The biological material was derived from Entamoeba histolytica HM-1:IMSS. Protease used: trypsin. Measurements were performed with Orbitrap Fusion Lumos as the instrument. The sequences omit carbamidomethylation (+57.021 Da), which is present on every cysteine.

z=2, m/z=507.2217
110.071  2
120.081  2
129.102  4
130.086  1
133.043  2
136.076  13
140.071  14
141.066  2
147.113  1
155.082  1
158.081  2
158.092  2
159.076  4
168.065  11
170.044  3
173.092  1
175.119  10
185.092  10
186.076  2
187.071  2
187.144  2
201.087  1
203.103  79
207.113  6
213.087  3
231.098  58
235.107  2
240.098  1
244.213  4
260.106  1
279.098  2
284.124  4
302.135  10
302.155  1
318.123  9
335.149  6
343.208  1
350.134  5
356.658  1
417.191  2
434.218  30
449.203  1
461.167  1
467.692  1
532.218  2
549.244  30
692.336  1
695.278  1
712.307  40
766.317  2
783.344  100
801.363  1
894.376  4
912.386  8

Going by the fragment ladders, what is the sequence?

Taking the precursor at m/z 507.2217 with its charge of 2+, we get a neutral mass of 1012.429 Da.

y series, C-terminal residue first, counted from water plus a proton (19.018):
y1 175.119: +156.101 = R
y2 335.149: +160.030 = C(+57.02)
y3 434.218: +99.069 = V
y4 549.244: +115.026 = D
y5 712.307: +163.063 = Y
y6 783.344: +71.037 = A
y7 912.386: +129.042 = E
Whole peptide (MH+) minus the last y ion: 101.05 = T

b ions, from the N-terminus, starting at a proton (1.007):
b2 231.098: +230.091 = perhaps E + T, or M + V (order unknown)
b3 302.135: +71.037 = A

The match is the peptide TEAYDVCR. Its calculated mass is 1012.428 Da.

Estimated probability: 99%
Fragment assignments: 133.043: immonium C(cam); 136.076: immonium Y; 158.092: y1-NH3+; 173.092: int EA-CO; 175.119: y1+; 201.087: int EA; 203.103: a2+; 207.113: int AY-CO; 213.087: b2-H2O+; 231.098: b2+; 235.107: int AY; 260.106: int VC; 279.098: int YD; 284.124: b3-H2O+; 302.135: b3+; 318.123: y2-NH3+; 335.149: y2+; 350.134: int AYD; 356.658: y5++; 417.191: y3-NH3+; 434.218: y3+; 449.203: int AYDV; 532.218: y4-NH3+; 549.244: y4+; 695.278: y5-NH3+; 712.307: y5+; 766.317: y6-NH3+; 783.344: y6+; 894.376: y7-H2O+; 912.386: y7+